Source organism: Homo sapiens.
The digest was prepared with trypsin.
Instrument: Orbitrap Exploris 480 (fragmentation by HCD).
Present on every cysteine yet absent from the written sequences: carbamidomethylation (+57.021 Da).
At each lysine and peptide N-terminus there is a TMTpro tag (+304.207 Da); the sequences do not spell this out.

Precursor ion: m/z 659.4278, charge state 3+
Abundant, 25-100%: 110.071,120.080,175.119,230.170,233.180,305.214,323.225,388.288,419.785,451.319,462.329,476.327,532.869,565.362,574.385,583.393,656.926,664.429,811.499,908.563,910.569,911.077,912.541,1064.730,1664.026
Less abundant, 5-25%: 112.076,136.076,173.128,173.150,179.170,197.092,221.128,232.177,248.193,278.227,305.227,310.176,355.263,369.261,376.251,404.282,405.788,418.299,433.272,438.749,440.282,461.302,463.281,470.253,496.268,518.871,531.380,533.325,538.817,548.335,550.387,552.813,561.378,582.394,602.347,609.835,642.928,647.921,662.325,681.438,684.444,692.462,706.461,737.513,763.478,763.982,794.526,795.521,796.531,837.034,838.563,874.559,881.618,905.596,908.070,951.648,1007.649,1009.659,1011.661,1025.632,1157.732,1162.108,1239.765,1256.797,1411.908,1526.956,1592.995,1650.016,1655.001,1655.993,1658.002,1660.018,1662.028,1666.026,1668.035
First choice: KTLITFVNK
Confidence: confident, 99%
Modified residues: only the fixed ones
Molecular formula: C74[13C]21H161N15[15N]6O22
Calculated monoisotopic mass: 1975.2652 Da
Precursor error: -1.8 ppm
Share of listed intensity explained: 45%
Protein: Alpha-parvin (PARVA, Q9NVD7)
Residues: 266-274
Residues whose order the peaks leave open: none
Fragment assignments:
y1	451.319
y2	565.362
y3	664.429
y4	811.499
y5	912.541
y6	1025.632
y8	1239.765
b1	737.513
b1++	369.261
b2	838.563
b2++	419.785
b3	951.648
b3++	476.327
b4	1064.730
b4++	532.869
b5++	583.393
b6++	656.926
b7	1411.908
b7++	706.461
b8++	763.478
y2-NH3	548.335
b5-H2O++	574.385
b6-H2O++	647.921
F immonium	120.080
cleaved tag	305.214
b8++ isotope	763.982